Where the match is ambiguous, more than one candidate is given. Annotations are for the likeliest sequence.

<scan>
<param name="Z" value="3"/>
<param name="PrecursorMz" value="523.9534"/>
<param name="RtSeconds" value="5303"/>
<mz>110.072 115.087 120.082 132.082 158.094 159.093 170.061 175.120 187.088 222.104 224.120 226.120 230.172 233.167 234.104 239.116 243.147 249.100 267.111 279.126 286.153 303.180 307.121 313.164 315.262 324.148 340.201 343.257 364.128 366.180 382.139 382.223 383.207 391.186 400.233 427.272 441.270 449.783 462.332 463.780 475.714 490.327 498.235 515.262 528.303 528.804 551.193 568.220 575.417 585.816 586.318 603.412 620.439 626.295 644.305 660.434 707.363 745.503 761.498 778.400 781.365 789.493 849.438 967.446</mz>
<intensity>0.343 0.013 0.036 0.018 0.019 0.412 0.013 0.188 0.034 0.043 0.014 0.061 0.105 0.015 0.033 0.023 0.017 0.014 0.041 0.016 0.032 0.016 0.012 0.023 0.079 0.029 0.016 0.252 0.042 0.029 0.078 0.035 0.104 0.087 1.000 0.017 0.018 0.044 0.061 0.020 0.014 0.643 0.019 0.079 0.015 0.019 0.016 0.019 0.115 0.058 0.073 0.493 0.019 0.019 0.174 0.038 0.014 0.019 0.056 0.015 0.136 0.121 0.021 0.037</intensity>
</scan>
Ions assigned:
175.120 → y1
303.180 → y2
400.233 → y3
515.262 → y4
644.305 → y5
781.365 → y6
391.186 → y6(2+)
967.446 → y7
343.257 → b1
490.327 → b2
603.412 → b3
789.493 → b4
463.780 → b5(2+)
528.303 → b6(2+)
585.816 → b7(2+)
158.094 → y1-17
286.153 → y2-17
382.223 → y3-18
383.207 → y3-17
498.235 → y4-17
626.295 → y5-18
475.714 → y7-17(2+)
315.262 → a1
462.332 → a2
575.417 → a3
761.498 → a4
226.120 → int. PQ
239.116 → int. HE-28
249.100 → int. HE-18
267.111 → int. HE
324.148 → int. WH
364.128 → int. HED-18
382.139 → int. HED
568.220 → int. WHED
110.072 → immonium H
120.082 → immonium F
159.093 → immonium W
230.172 → cleaved tag
528.804 → b6(2+) M+1
586.318 → b7(2+) M+1
Sequence: [+229.1629]-IFIWHEDPQR - 0.99
Mods: a TMT 6/10/11-plex tag on the N-terminus
Mass error: +5.2 ppm
Share of listed intensity explained: 91%
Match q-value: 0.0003
Organism: Desulfitobacterium hafniense
Order not shown by the fragments: none

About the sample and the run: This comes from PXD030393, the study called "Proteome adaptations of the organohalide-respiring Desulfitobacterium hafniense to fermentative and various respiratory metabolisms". The sample is from Desulfitobacterium hafniense DCB-2. Recorded for this sample: strain: DCB-2; material: cells; extract: OFF-Gel peptide fraction; fraction: 05. Digestion enzyme: trypsin. Which instrument and fragmentation? Orbitrap Fusion Lumos and HCD.